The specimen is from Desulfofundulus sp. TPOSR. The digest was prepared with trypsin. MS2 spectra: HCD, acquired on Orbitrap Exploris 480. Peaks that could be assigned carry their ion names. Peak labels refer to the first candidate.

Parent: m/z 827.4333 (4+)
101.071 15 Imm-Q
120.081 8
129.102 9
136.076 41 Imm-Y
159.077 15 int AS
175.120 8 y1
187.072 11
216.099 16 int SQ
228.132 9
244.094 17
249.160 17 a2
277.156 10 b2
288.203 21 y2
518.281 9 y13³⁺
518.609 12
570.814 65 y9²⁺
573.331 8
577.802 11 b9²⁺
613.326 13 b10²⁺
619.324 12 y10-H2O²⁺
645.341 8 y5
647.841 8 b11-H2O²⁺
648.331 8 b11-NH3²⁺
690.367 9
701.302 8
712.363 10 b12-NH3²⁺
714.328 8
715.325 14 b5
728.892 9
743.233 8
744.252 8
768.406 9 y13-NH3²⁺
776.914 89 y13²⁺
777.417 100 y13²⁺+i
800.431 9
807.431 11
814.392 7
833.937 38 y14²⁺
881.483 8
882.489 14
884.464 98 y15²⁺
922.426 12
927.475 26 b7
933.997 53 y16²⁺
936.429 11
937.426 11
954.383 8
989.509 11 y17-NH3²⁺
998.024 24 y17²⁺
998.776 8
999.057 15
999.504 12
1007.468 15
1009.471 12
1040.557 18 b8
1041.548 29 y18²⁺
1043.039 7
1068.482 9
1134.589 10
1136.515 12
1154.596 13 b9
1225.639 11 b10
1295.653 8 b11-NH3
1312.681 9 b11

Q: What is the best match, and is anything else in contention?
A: IYWDHLVLNASQVTNPSIDPLREPMELR [secure]

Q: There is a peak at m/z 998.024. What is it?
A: The ion y17²⁺ accounts for m/z 998.024: the last 17 residues (QVTNPSIDPLREPMELR), charge 2+.

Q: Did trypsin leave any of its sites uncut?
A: The count is 1, after R22.

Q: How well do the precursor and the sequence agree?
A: The m/z calculates to 827.4289, so the error is +5.3 ppm.